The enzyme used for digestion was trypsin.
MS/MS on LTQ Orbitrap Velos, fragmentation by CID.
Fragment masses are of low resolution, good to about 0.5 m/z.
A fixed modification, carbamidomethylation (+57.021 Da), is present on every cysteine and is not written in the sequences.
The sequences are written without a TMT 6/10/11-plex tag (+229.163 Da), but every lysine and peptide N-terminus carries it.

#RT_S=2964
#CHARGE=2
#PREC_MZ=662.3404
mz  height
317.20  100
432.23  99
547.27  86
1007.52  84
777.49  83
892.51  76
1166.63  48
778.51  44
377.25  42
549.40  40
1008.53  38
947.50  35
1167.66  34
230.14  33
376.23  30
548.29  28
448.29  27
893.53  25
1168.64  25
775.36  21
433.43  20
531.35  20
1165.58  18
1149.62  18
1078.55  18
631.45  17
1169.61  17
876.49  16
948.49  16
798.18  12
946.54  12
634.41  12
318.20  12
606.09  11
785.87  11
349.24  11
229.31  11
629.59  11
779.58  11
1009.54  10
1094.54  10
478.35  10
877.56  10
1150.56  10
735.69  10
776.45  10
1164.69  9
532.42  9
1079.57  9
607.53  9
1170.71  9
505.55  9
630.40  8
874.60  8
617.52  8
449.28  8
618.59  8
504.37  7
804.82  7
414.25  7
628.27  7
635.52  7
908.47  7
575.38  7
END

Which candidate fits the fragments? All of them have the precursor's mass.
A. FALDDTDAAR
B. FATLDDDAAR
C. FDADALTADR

Best fit: B
Matched b and y fragment ions: 10 for A, 14 for B and 4 for C.

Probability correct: 99%
Identified fragments:
* 317.20 = y3
* 432.23 = y4
* 547.27 = y5
* 1007.52 = b7
* 777.49 = b5
* 892.51 = b6
* 778.51 = b5 M+1
* 377.25 = b1
* 549.40 = b3
* 1008.53 = b7 M+1
* 947.50 = y9
* 548.29 = y5 M+1
* 448.29 = b2
* 893.53 = b6 M+1
* 775.36 = y7
* 433.43 = y4 M+1
* 531.35 = b3-H2O
* 1149.62 = b9
* 1078.55 = b8
* 876.49 = y8
* 948.49 = y9 M+1
* 634.41 = a4
* 349.24 = a1
* 877.56 = y8 M+1
* 1150.56 = b9 M+1
* 776.45 = y7 M+1
* 532.42 = b3-H2O M+1
* 1079.57 = b8 M+1
* 449.28 = b2 M+1
* 414.25 = y4-H2O